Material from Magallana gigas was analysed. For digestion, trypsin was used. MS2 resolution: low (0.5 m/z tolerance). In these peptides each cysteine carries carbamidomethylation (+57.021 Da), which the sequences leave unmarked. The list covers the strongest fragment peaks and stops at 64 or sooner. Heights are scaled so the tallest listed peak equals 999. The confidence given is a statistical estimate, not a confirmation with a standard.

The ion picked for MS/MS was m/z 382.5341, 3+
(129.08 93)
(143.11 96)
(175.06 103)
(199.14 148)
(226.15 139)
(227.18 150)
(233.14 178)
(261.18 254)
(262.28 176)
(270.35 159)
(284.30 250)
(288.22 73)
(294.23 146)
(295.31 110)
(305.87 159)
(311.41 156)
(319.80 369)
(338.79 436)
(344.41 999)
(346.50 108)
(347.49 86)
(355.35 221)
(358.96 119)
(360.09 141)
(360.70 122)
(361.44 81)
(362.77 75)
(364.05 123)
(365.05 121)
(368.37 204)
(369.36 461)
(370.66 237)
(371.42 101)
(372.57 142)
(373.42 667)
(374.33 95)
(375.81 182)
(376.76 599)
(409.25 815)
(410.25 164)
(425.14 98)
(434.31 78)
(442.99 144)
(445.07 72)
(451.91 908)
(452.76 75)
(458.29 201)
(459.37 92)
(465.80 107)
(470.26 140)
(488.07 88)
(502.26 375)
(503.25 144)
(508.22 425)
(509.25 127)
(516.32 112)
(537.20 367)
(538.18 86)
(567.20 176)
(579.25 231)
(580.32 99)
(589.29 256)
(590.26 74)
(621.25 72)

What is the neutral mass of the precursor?
Mass (neutral) 1144.580 Da, computed as (m/z − 1.00728) × 3.

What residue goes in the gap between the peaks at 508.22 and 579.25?
Measured gap 71.03 versus residue mass 71.04: a match to alanine (A).

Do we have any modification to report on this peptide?
No, nothing to report.

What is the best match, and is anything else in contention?
DKWHAVFSR, 99%

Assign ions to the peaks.
y1 175.06, y3 409.25, y4 508.22, y5 579.25, y7^2 451.91, y8^3 344.41, b4 567.20, b4^2 284.30, b5^2 319.80, b6^2 369.36, b5-NH3 621.25, p-H2O^3 376.76, y3 isotope 410.25, y4 isotope 509.25, y5 isotope 580.32

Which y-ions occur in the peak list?
y1, y3, y4, y5, y7 and y8.